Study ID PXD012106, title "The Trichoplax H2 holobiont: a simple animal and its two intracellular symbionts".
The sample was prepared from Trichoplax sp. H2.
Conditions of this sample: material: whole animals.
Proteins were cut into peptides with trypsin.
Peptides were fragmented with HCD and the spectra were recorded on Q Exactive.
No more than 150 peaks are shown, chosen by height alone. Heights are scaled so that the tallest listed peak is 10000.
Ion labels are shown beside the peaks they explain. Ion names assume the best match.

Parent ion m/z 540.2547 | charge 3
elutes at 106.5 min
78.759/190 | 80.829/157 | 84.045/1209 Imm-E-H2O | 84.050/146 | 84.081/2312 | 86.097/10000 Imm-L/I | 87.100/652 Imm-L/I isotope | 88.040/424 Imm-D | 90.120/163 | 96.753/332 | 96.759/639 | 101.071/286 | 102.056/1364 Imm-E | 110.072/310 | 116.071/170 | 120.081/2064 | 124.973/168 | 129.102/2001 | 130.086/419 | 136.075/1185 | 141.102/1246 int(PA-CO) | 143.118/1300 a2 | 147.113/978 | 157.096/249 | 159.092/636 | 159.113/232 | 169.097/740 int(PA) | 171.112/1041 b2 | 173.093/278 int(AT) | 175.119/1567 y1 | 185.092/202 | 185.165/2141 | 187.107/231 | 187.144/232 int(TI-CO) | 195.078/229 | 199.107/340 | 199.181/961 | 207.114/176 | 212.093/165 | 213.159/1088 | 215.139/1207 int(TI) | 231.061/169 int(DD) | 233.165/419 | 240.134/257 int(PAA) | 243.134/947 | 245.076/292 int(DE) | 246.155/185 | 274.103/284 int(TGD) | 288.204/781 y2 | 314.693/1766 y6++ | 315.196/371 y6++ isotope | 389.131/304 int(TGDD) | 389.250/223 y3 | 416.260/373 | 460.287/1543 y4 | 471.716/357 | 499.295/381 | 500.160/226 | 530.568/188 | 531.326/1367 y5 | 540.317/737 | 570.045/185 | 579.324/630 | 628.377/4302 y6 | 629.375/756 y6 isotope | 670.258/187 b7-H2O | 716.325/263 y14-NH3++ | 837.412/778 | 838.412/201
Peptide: VATGDDETSDPAATIR (fairly high, 90%)
Error: -3.7 ppm; Explained intensity: 59%; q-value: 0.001; Measured neutral mass: 1617.742 Da; Order not shown by the fragments: V1-A2, T3-D10